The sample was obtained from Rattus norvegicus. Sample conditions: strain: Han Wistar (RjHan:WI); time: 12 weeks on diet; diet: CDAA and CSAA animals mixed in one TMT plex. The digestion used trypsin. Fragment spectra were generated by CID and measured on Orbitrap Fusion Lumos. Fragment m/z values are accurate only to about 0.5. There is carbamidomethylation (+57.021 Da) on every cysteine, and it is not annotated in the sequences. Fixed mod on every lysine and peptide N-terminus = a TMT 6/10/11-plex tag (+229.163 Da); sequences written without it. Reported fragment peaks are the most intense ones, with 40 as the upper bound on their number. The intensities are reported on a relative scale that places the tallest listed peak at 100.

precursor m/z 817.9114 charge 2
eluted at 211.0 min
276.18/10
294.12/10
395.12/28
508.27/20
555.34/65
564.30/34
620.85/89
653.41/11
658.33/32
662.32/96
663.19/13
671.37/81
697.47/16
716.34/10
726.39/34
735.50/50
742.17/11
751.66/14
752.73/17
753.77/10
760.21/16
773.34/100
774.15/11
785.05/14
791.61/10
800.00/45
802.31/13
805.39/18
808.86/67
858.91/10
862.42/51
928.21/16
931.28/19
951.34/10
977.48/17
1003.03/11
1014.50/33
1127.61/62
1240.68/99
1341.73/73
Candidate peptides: {"GQNEDPGSLLTQF": "99%"}
PTMs: only the fixed ones
Explained intensity: 46%
Bond coverage: 6 of 12
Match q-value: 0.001
Species: Rattus norvegicus
Observed mass: 1633.808 Da
Residues whose order the peaks leave open: G1-E4, P6-S8, Q12-F13
Assignments: y2-18 276.18, y2 294.12, y3 395.12, y4 508.27, b4 658.33, b5 773.34, b5 iso1 774.15, precursor-18^2+ 808.86, y8 862.42, y9 977.48, b8 1014.50, b9 1127.61, b10 1240.68, b11 1341.73